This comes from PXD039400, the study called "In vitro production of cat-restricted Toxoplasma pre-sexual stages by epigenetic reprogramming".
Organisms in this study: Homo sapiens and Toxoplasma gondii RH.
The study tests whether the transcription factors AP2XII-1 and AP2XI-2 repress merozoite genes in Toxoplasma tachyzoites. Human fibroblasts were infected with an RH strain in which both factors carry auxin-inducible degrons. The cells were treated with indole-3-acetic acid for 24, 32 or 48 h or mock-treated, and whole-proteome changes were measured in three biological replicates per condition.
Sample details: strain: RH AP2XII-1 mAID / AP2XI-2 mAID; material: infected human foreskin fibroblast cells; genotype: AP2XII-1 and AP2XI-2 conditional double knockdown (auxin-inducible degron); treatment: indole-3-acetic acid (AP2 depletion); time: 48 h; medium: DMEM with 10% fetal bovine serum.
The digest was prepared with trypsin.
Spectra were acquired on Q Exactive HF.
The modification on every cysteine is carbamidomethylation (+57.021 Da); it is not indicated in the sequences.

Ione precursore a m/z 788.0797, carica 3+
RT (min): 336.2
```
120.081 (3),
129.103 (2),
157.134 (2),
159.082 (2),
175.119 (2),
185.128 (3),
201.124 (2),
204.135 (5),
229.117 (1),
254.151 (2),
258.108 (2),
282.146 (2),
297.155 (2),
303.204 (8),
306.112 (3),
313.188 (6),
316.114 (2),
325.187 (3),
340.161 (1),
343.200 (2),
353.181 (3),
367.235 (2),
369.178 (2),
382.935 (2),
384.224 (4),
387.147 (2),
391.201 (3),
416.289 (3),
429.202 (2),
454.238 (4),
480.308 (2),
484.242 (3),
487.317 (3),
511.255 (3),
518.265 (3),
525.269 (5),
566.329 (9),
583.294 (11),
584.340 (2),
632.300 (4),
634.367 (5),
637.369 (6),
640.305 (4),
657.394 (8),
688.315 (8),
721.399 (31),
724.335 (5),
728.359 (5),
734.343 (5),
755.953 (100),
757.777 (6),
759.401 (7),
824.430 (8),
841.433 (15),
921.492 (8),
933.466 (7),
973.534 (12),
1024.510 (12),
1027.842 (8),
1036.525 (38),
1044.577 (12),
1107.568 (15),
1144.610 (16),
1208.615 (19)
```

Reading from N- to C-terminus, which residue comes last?
Residue: lysine (K).

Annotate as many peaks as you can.
204.135 y_2 | 303.204 y_3 | 416.289 y_4 | 487.317 y_5 | 634.367 y_6 | 721.399 y_7 | 921.492 y_9 | 1036.525 y_10 | 1107.568 y_11 | 1208.615 y_12 | 185.128 b_2 | 313.188 b_3 | 384.224 b_4 | 584.340 b_6 | 841.433 b_9 | 129.103 y_1-18 | 657.394 y_7-64 | 454.238 b_5-17 | 566.329 b_6-18 | 637.369 b_7-18 | 824.430 b_9-17 | 1024.510 b_11-17 | 157.134 a_2 | 201.124 int. SL | 258.108 int. AAD | 306.112 int. SM(+15.99)A | 316.114 int. DAE | 343.200 int. ASLA | 387.147 int. ADAE

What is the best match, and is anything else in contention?
ALQASLAADAELTADTVSM(+15.99)AIVGK (confidence 99%)

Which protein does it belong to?
Proteasome subunit alpha type 1, putative (BN1205_028775, A0A125YIQ4, Toxoplasma gondii), residues 194 to 217.

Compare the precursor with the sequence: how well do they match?
Calc. m/z 788.0772, error +3.2 ppm.

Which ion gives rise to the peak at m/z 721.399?
That's y_7 at m/z 721.399, in other words the last 7 residues (SMAIVGK), charge 1+.